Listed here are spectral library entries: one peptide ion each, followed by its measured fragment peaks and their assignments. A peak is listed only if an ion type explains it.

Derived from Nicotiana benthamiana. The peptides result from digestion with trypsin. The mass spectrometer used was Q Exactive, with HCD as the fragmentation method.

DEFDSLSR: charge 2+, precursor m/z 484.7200
158.092 6 y1-NH3
173.128 6 internal SL-CO
175.119 26 y1
201.123 13 internal SL
217.081 79 a2
235.107 5 internal FD-CO
245.076 43 b2
245.124 4 y2-NH3
262.152 12 y2
263.101 6 internal FD
375.235 9 y3
462.266 69 y4
559.281 8 y5-H2O
577.293 77 y5
706.351 5 y6-H2O
724.361 100 y6
Estimated confidence: firm, 99%

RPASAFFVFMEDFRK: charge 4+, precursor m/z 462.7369
219.148 75 internal FV-CO
247.143 27 internal FV
251.121 23 internal FM-CO
254.160 5 b2
267.149 19 internal FF-CO
279.115 5 internal FM
295.143 14 internal FF
325.196 7 b3
394.215 28 b4-H2O
412.227 18 b4
413.195 15 y6^2
450.281 41 y3
455.271 45 a5
483.266 100 b5
486.732 37 y7^2
536.266 16 y8^2
536.769 17 y8^2 isotope
565.305 24 y4
602.336 36 a6
609.802 11 y9^2
630.334 57 b6
676.333 7 y5-H2O
694.349 49 y5
749.407 15 a7
777.401 19 b7
825.388 59 y6
972.459 65 y7
1071.526 11 y8
Estimated confidence: firm, 99%

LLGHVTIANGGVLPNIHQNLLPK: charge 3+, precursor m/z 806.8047
226.154 17 y2-H2O
244.165 83 y2
341.218 13 internal NLL
393.259 14 a4
421.252 17 b4
492.327 10 a5
508.285 11 b11-H2O^2
520.325 33 b5
587.338 71 y10^2
621.368 11 b6
643.881 10 y11^2
712.430 10 y6
734.456 16 b7
842.978 10 y16^2
849.495 19 y7
1031.568 15 b20^2
1033.574 46 b11
1132.648 52 b12
1173.670 100 y10
1245.724 21 b13
1286.765 18 y11
Estimated confidence: firm, 99%

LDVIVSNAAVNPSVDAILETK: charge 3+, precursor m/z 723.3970
159.112 21 internal VS-CO
171.112 22 internal AV
185.165 22 internal VI-CO
187.107 15 internal VS
201.123 19 a2
212.102 11 internal NP
213.160 23 internal VI
229.118 39 b2
248.159 17 y2
273.118 14 internal SNA
300.155 13 internal DAI
328.187 50 b3
344.155 12 internal SNAA
427.255 13 internal DVIV
441.272 25 b4
490.289 22 y4
536.798 35 y10^2
603.370 12 y5
674.413 20 y6
789.435 35 y7
812.449 22 b8
866.458 11 b9-NH3
883.491 19 b9
888.513 37 y8
975.531 26 y9
1054.569 13 y10-H2O
1072.588 100 y10
1186.636 42 y11
1285.694 16 y12
Estimated confidence: firm, 99%

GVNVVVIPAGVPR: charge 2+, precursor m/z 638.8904
157.097 13 b2
175.119 10 y1
185.165 8 internal VI-CO
186.123 17 internal VN-CO
211.144 5 internal IP
213.160 5 internal VI
214.118 12 internal VN
226.118 12 internal PAG
228.134 5 internal AGV
271.139 54 b3
272.171 7 y2
313.185 10 internal VNV
325.187 18 internal PAGV
342.213 18 a4
370.208 34 b4
412.255 5 internal VNVV
422.241 6 internal PAGVP
441.283 5 a5
452.252 6 b5-NH3
469.277 15 b5
568.343 6 b6
596.350 69 y6
709.434 40 y7
808.502 100 y8
907.570 82 y9
1006.641 10 y10
Estimated confidence: firm, 99%

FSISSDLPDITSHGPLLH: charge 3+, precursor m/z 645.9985
156.077 61 y1
173.128 44 internal SI-CO
183.149 16 internal LP-CO
187.144 8 internal IT-CO
201.123 37 internal SI
207.113 41 a2
211.144 10 internal LP
213.087 14 internal PD
215.139 8 internal IT
217.097 10 b2-H2O
229.118 14 internal DL
235.108 41 b2
269.160 13 y2
272.088 20 internal SSD-H2O
290.098 47 internal SSD
326.170 9 internal DLP
330.180 10 b3-H2O
375.186 11 internal SISS
403.182 17 internal ISSD
487.774 8 y9^2
536.319 25 y5
593.814 75 y11^2
650.355 20 y12^2
673.373 14 y6
707.871 7 y13^2
751.388 14 y14^2
760.416 32 y7
794.903 15 y15^2
851.449 9 y16^2
861.455 31 y8
974.544 13 y9
1089.570 17 y10
1186.620 100 y11
Estimated confidence: firm, 99%